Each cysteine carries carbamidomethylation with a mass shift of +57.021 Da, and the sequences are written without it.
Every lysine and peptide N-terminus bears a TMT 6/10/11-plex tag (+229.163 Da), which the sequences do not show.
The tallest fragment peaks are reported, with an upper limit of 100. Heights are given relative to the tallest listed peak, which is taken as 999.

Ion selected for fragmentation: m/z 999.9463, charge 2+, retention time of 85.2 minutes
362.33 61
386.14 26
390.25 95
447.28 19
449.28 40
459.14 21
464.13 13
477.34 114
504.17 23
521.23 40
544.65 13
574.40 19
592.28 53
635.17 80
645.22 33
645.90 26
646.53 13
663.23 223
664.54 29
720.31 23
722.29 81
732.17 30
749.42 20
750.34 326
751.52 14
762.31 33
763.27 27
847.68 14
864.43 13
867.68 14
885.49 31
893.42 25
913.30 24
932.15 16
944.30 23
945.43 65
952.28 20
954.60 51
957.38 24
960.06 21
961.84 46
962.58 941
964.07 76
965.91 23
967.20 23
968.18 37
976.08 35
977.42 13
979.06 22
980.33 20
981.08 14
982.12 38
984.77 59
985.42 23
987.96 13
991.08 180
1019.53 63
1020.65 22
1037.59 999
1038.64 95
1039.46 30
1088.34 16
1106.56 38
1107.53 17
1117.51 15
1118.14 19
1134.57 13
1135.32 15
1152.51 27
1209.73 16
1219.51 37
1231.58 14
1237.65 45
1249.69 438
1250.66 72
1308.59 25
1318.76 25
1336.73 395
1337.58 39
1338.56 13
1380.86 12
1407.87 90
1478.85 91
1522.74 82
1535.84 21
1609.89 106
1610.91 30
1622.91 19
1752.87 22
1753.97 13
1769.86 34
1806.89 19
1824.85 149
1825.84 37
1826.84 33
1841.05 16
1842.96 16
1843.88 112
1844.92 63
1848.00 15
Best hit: CSWSPDGSMVAAGSSDR (confidence 99%)
Modifications: only the fixed ones; Formula: C78[13C]4H128N23[15N]O30S2; Precursor error: +0.3 ppm; Matched intensity: 71%; Bonds covered: 12 of 16; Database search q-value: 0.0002; Source protein: Pre-mRNA-splicing factor cwf17 (PAPYR_1948, A0ABQ8UST0); Taxon: Paratrimastix pyriformis
Peak labels:
521.23 → y5
592.28 → y6 +A
893.42 → y9 +MVA
1037.59 → y11 +GS
1152.51 → y12 +D
1249.69 → y13 +P
1336.73 → y14 +S
1522.74 → y15 +W
1609.89 → y16 +S
390.25 → b1 +C
477.34 → b2 +S
750.34 → b4 +WS
962.58 → b6 +PD
1106.56 → b8 +GS
1237.65 → b9 +M
1407.87 → b11 +VA
1478.85 → b12 +A
1535.84 → b13 +G
1824.85 → b16 +SSD
1806.89 → b16-18
362.33 → a1
449.28 → a2
663.23 → y7 or b3
991.08 → precursor-18^2+
751.52 → b4 isotope
1038.64 → y11 isotope
1107.53 → b8 isotope
1250.66 → y13 isotope
1337.58 → y14 isotope
1610.91 → y16 isotope
1825.84 → b16 isotope

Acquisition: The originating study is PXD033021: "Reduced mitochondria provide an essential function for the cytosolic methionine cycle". The material is from Paratrimastix pyriformis. The digest was prepared with trypsin. Acquisition details: instrument Orbitrap Fusion, fragmentation CID. Fragment masses are of low resolution, good to about 0.5 m/z.